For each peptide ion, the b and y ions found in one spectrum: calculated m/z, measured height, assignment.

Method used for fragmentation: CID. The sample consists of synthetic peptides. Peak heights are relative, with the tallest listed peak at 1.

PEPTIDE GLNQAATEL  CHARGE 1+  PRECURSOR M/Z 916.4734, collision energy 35
413.214   0.03 b4
484.251   0.16 b5
504.266   0.03 y5
555.289   0.26 b6
632.325   0.06 y6
656.336   0.27 b7
746.368   0.08 y7
785.379   1.00 b8

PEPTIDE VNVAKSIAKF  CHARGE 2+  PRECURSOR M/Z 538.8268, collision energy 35
166.086   0.13 y1
214.119   1.00 b2
256.663   0.02 b5++
294.181   0.27 y2
300.179   0.01 b6++
313.187   0.55 b3
347.218   0.03 y6++
356.721   0.02 b7++
365.218   0.18 y3
382.737   0.03 y7++
384.224   0.19 b4
392.240   0.03 b8++
432.271   0.80 y8++
456.287   0.62 b9++
478.302   0.08 y4
489.293   0.59 y9++
512.319   0.09 b5
565.334   0.36 y5
599.351   0.77 b6
693.429   0.32 y6
712.435   0.18 b7
764.466   0.96 y7
783.472   0.96 b8
863.535   0.56 y8
911.567   0.19 b9
977.578   0.04 y9

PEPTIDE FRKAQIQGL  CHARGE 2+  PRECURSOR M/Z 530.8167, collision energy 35
189.123   0.04 y2
304.177   0.23 b2
316.187   0.12 b5++
317.182   0.25 y3
372.729   0.19 b6++
379.232   0.04 y7++
430.266   0.14 y4
432.272   0.17 b3
436.759   0.67 b7++
457.283   0.17 y8++
465.269   0.27 b8++
503.309   0.22 b4
558.325   0.04 y5
629.362   0.05 y6
631.367   0.66 b5
744.452   1.00 b6
757.457   0.19 y7
872.510   0.14 b7
913.558   0.02 y8
929.532   0.03 b8

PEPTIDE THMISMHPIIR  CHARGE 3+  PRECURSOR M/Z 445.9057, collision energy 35
175.119   0.01 y1
239.114   0.22 b2
249.674   0.15 y4++
288.203   0.03 y2
318.203   0.05 y5++
370.154   0.07 b3
383.723   0.02 y6++
401.287   0.04 y3
419.689   0.28 b7++
427.239   0.10 y7++
483.781   0.22 y8++
498.340   0.54 y4
549.302   1.00 y9++
570.270   0.02 b5
635.399   0.05 y5
701.311   0.09 b6
766.439   0.01 y6
838.370   0.04 b7
853.471   0.06 y7

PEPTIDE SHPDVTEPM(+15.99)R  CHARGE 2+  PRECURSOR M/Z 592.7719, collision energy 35
225.098   0.40 b2
419.207   0.06 y3
437.178   0.02 b4
480.726   0.14 y8++
536.246   0.03 b5
548.250   0.02 y4
549.256   0.02 y9++
649.297   0.05 y5
748.366   0.05 y6
766.337   0.04 b7
863.393   0.02 y7
960.445   1.00 y8

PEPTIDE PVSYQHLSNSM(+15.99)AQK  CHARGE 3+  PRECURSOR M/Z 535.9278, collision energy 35
197.128   0.06 b2
284.160   0.01 b3
356.674   0.08 b6++
413.216   0.07 b7++
447.721   0.06 y8++
456.732   0.05 b8++
493.244   0.02 y4
513.754   0.03 b9++
516.251   0.07 y9++
575.282   0.02 b5
580.276   0.02 y5
630.788   0.02 b11++
661.812   0.05 y11++
666.306   0.02 b12++
694.319   0.05 y6
705.328   1.00 y12++
712.341   0.06 b6
730.335   0.03 b13++
754.862   0.15 y13++
781.351   0.13 y7
894.435   0.04 y8

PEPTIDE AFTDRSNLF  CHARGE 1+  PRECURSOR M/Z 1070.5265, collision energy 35
435.187   0.02 b4
591.289   0.18 b5
636.346   1.00 y5
678.321   0.05 b6
751.373   0.06 y6
792.363   0.20 b7
852.421   0.06 y7
905.448   0.43 b8
999.489   0.02 y8

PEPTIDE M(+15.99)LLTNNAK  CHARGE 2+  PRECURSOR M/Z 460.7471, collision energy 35
147.113   0.02 y1
218.150   0.02 y2
261.127   0.51 b2
330.687   0.02 y6++
332.193   0.04 y3
374.211   0.43 b3
446.236   0.12 y4
475.258   0.03 b4
547.283   0.75 y5
589.301   0.01 b5
660.367   1.00 y6
703.344   0.02 b6
773.452   0.05 y7
774.381   0.05 b7

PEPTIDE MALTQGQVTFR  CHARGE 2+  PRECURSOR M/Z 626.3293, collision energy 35
203.085   0.11 b2
316.169   0.23 b3
322.187   0.17 y2
325.685   0.01 y5++
417.217   0.15 b4
418.225   0.09 y7++
423.235   0.46 y3
468.749   0.16 y8++
522.303   0.28 y4
525.291   0.62 y9++
545.275   0.24 b5
560.809   0.08 y10++
602.297   0.05 b6
650.362   0.14 y5
707.383   1.00 y6
730.355   0.10 b7
829.424   0.22 b8
835.442   0.65 y7
930.471   0.10 b9
936.490   0.72 y8
1049.574   0.15 y9
1077.540   0.04 b10
1120.611   0.03 y10

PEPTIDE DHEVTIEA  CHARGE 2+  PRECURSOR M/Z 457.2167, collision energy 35
219.098   0.08 y2
332.182   0.02 y3
348.172   0.04 b6++
399.703   0.06 y7++
412.693   1.00 b7++
433.229   0.03 y4
481.204   0.05 b4
582.252   0.04 b5
695.336   0.25 b6
824.378   0.19 b7

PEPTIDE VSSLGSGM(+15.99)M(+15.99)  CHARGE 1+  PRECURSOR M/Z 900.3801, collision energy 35
313.089   0.13 y2
370.110   0.17 y3
444.245   0.02 b5
457.142   0.33 y4
514.164   1.00 y5
531.277   0.10 b6
588.299   0.03 b7
627.248   0.48 y6
714.280   0.93 y7
735.334   0.29 b8
801.312   0.09 y8